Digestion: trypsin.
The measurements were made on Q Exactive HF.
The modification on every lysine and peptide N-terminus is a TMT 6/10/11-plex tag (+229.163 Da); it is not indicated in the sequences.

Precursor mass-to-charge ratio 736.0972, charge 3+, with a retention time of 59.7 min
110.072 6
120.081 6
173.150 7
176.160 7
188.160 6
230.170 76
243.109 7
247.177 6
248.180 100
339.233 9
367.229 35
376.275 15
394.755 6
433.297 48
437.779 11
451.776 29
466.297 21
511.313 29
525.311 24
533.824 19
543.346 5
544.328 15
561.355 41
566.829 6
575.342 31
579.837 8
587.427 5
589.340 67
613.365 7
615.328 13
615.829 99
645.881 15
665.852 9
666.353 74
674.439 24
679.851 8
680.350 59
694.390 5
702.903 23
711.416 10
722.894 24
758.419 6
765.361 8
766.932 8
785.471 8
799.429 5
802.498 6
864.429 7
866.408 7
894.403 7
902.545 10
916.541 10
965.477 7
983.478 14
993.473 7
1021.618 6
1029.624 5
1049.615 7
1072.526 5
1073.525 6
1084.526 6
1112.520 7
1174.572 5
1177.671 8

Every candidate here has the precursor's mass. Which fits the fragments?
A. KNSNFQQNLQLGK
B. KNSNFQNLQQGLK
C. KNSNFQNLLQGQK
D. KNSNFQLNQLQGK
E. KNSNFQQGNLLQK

D, that is, KNSNFQLNQLQGK.

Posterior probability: 0.99
Fragment matches: imm(F) at 120.081; tag ion at 230.170; y1+ at 376.275; b3++ at 394.755; y2+ at 433.297; b4++ at 451.776; b5++ at 525.311; y3-H2O+ at 543.346; y3-NH3+ at 544.328; y3+ at 561.355; b1+ at 587.427; b6++ at 589.340; b7++ at 645.881; y4+ at 674.439; b8-NH3++ at 694.390; b8++ at 702.903; b9-NH3++ at 758.419; b9++ at 766.932; y5-NH3+ at 785.471; y5+ at 802.498; b4+ at 902.545; y6+ at 916.541; a5+ at 1021.618; y7+ at 1029.624; b5+ at 1049.615; b6+ at 1177.671